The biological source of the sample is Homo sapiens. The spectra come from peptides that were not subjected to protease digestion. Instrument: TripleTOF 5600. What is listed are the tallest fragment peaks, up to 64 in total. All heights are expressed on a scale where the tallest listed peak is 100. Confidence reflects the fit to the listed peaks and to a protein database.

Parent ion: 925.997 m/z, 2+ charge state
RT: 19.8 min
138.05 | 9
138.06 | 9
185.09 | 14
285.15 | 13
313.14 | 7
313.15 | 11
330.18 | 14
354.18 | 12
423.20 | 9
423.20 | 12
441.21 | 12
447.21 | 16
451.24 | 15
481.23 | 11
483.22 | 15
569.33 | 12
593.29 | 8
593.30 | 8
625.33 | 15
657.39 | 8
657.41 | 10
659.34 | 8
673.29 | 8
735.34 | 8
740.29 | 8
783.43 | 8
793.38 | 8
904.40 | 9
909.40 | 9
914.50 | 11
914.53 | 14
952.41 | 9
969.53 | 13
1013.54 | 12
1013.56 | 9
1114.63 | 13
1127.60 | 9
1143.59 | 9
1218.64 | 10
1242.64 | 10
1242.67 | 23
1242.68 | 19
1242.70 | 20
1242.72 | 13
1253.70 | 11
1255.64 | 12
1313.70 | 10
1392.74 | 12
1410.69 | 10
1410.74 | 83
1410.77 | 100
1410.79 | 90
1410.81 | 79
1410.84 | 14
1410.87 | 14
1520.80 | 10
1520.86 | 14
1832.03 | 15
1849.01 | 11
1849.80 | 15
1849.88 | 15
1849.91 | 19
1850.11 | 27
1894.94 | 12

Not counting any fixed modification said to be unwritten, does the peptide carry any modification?
No, none to report.

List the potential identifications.
SPGAQPAGATVQEQLRQL (almost certain)

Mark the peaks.
y13	1410.77
y11	1242.68
b2	185.09
y9	1114.63
b5	441.21
y13-H2O	1392.74
internal-PGAQ	354.18
y7	914.50
b4	313.15
y14-H2O	1520.80
y5	657.41
y12	1313.70
b5-H2O	423.20
y8	1013.56

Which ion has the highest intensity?
Identity of m/z 1410.77: y13 - the last 13 residues (PAGATVQEQLRQL), charge 1+.

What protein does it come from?
5'-3' exonuclease PLD4 (PLD4, Q96BZ4), residues 463 to 480.